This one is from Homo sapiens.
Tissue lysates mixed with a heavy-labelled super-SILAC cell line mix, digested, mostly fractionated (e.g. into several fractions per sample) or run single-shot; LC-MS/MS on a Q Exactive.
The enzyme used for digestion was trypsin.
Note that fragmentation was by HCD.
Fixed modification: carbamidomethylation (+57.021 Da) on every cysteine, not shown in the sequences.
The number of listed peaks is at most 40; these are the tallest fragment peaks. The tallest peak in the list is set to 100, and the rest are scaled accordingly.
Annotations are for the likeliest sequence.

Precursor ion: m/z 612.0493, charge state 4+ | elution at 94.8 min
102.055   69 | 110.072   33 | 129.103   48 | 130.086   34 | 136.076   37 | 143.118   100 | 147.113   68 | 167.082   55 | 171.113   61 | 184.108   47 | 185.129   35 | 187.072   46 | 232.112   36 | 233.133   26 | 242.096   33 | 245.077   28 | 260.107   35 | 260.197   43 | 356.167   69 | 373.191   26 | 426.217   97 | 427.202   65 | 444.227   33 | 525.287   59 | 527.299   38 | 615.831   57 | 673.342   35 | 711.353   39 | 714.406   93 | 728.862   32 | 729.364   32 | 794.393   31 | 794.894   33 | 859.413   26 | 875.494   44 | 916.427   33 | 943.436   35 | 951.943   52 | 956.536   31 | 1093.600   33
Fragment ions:
102.055: Imm-E
110.072: Imm-H
129.103: y1-H2O
130.086: y1-NH3
143.118: internal AV-CO
147.113: y1
171.113: internal AV
185.129: internal IA
187.072: internal AD
232.112: a2
242.096: b2-H2O
245.077: internal DE
260.107: b2
260.197: y2
356.167: b3-NH3
373.191: b3
426.217: b4-H2O
427.202: b4-NH3
444.227: b4
525.287: b5-H2O
615.831: y10++
673.342: y11++
711.353: b7-H2O
714.406: y6
728.862: y12-NH3++
729.364: b7
794.393: y13++
794.894: y13++ 13C
916.427: y15++
943.436: y16-NH3++
951.943: y16++
956.536: y8
1093.600: y9
ID: QMIAVADENQN(deam)HHLEPEEVLK [70%] / QMIAVADEN(deam)QNHHLEPEEVLK [20%] / QMIAVADENQ(deam)NHHLEPEEVLK [10%]
Protein: 45 kDa calcium-binding protein (SDF4, Q9BRK5) | Position in protein: 321-341 | Neutral mass: 2444.168 Da